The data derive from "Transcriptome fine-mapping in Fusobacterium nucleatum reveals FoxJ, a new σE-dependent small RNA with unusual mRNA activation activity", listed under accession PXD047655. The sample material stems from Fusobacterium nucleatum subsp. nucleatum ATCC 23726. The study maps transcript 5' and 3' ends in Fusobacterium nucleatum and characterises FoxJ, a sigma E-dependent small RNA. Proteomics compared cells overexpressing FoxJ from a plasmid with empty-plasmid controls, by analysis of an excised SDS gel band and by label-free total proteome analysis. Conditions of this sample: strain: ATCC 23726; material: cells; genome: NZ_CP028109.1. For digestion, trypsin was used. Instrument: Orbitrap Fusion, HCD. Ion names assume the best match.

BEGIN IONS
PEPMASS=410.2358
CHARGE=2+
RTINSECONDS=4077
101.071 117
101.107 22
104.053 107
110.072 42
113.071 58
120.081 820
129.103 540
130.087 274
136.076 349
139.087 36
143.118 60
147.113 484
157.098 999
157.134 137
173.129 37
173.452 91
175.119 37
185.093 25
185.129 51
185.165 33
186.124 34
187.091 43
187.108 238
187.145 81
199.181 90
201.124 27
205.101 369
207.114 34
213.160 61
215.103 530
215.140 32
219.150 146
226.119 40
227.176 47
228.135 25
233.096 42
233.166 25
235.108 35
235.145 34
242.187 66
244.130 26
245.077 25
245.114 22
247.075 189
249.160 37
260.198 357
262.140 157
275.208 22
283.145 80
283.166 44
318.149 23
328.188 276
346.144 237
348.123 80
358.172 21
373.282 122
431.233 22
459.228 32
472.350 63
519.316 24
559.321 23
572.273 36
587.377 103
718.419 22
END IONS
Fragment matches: 147.113 = y1; 260.198 = y2; 373.282 = y3; 472.350 = y4; 587.377 = y5; 718.419 = y6; 233.096 = b2; 348.123 = b3; 129.103 = y1-H2O; 130.087 = y1-NH3; 242.187 = y2-H2O; 205.101 = a2; 328.188 = internal DVL; 346.144 = internal MDV; 459.228 = internal MDVL; 101.107 = imm(K); 104.053 = imm(M)
Possible identities:
1. TMDVLLK	confident
Molecular formula: C36H66N8O11S; Mass error: -0.2 ppm; Cleavages seen: 6 of 6; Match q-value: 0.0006